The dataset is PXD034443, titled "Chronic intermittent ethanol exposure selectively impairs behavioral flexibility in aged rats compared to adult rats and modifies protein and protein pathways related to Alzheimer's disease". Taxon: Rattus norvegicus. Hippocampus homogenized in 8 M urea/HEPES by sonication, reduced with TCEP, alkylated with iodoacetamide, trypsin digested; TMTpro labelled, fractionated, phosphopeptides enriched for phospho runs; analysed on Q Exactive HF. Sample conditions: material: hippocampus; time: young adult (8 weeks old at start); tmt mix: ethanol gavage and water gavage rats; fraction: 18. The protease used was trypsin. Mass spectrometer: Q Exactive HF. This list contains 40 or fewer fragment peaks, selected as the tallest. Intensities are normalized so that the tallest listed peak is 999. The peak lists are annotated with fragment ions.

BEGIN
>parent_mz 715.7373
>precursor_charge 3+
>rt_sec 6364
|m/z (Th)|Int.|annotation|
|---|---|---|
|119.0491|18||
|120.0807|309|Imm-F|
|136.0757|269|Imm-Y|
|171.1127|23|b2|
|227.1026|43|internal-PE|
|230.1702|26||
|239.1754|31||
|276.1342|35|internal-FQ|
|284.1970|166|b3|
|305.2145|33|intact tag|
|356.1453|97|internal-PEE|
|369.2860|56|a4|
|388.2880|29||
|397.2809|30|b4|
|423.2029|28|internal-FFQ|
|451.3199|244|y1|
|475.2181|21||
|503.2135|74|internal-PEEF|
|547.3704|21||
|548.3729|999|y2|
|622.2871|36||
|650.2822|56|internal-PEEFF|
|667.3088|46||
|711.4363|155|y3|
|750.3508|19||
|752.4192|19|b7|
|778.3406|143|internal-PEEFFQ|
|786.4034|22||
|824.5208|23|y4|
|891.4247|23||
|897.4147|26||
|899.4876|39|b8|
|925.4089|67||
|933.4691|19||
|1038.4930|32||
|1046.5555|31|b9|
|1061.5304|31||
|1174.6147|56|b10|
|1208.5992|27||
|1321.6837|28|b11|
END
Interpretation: LGLIPEEFFQFLYPK[+304.2071]
Match probability: 99%
Molecular formula: C101[13C]7H158N18[15N]2O25; Precursor error: +0.8 ppm; Explained intensity: 86%; Cleavages seen: 11 of 14; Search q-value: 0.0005; Source protein: ATP synthase peripheral stalk subunit b, mitochondrial (Atp5pb, P19511); Organism: Rattus norvegicus; Neutral mass: 2144.190 Da